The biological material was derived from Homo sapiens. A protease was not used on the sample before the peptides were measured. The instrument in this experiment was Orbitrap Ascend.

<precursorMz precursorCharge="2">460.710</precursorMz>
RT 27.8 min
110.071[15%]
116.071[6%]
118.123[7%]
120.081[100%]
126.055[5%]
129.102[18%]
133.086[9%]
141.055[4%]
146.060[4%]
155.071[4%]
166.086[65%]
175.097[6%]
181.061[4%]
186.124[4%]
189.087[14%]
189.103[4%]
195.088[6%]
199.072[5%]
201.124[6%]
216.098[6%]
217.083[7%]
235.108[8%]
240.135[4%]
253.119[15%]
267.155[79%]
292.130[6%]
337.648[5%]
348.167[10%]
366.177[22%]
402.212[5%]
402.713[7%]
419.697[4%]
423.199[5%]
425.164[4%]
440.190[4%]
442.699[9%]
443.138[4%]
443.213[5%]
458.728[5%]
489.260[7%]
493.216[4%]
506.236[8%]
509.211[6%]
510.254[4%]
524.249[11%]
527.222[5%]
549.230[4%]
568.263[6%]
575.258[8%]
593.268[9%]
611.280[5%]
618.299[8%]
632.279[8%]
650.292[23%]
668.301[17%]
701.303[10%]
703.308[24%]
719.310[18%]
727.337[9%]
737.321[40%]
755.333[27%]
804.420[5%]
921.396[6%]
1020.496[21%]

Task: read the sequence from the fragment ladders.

Precursor record: m/z 460.710 | charge 2+ | neutral mass 919.405 Da.

The b series goes from the N-terminus, and its starting value is a proton (1.007):
b? 366.177: +365.170 = a stretch of undetermined residues
b? 423.199: +57.022 = G
b? 524.249: +101.050 = T
b? 611.280: +87.031 = S
b? 668.301: +57.021 = G
b? 755.333: +87.032 = S
The gap from the last b ion to the whole peptide (MH+, less water) is 147.07, which corresponds to F

Partial sequence: {365.170}GTSGSF.

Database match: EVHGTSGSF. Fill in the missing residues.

365.170 = EVH (calculated 365.170)
Calculated mass 919.404 Da; observed 919.405 Da.

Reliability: 99%
Peak assignments: 120.081 -> imm(F) | 166.086 -> y1 | 737.321 -> b8-H2O | 755.333 -> b8 | 650.292 -> b7-H2O | 366.177 -> b3 | 668.301 -> b7 | 253.119 -> y2 | 110.071 -> imm(H) | 189.087 -> int TS | 524.249 -> b5 | 348.167 -> b3-H2O | 593.268 -> b6-H2O | 727.337 -> a8 | 506.236 -> b5-H2O | 235.108 -> y2-H2O | 195.088 -> int HG | 201.124 -> a2 | 292.130 -> y3-H2O | 423.199 -> b4 | 611.280 -> b6 | 337.648 -> y7-H2O 2+